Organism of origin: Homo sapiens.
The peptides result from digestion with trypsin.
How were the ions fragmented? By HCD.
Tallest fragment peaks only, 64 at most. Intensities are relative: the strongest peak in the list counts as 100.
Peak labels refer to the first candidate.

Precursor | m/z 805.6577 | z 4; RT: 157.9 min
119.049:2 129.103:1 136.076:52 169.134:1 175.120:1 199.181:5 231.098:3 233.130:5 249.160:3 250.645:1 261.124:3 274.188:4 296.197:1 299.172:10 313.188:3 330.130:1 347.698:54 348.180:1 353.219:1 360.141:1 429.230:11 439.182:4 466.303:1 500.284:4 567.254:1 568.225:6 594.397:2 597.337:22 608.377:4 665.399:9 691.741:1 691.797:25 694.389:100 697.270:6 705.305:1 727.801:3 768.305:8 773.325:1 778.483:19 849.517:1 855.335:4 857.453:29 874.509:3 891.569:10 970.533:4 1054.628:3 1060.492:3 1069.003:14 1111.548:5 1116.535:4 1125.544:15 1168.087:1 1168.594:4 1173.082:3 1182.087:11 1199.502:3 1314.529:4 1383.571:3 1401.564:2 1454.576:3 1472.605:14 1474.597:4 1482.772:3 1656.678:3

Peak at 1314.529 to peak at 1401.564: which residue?
The gap is 87.035, which matches serine (S), residue mass 87.032.

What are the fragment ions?
| m/z | ion |
|---|---|
| 175.120 | y1 |
| 274.188 | y2 |
| 500.284 | y4 |
| 250.645 | y4^2 |
| 597.337 | y5 |
| 299.172 | y5^2 |
| 694.389 | y6 |
| 347.698 | y6^2 |
| 857.453 | y7 |
| 429.230 | y7^2 |
| 970.533 | y8 |
| 874.509 | y16^2 |
| 439.182 | b4 |
| 568.225 | b5 |
| 697.270 | b6 |
| 768.305 | b7 |
| 855.335 | b8 |
| 1199.502 | b11 |
| 1314.529 | b12 |
| 1401.564 | b13 |
| 1472.605 | b14 |
| 1656.678 | b16 |
| 1069.003 | b21^2 |
| 1125.544 | b22^2 |
| 1182.087 | b23^2 |
| 727.801 | b14-H2O^2 |
| 1060.492 | b21-NH3^2 |
| 1116.535 | b22-H2O^2 |
| 1173.082 | b23-H2O^2 |
| 231.098 | internal-TE |
| 233.130 | internal-YP-CO |
| 261.124 | internal-YP |
| 296.197 | internal-PVV |
| 313.188 | internal-PSK |
| 330.130 | internal-EEA |
| 353.219 | internal-PVVG |
| 360.141 | internal-TEE |
| 466.303 | internal-PVVGI |
| 608.377 | internal-PSKPVV |
| 136.076 | immonium Y |

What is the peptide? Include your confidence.
#1 [-17.0265]-QPTEEEASSKEDSAPSKPVVGIIYPPPEVR [very strong, 99%]

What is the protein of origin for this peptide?
Splicing factor 3A subunit 1 (SF3A1, Q15459), residues 21 to 50.

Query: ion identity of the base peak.
It is y6 at m/z 694.389: the last 6 residues (PPPEVR), charge 1+.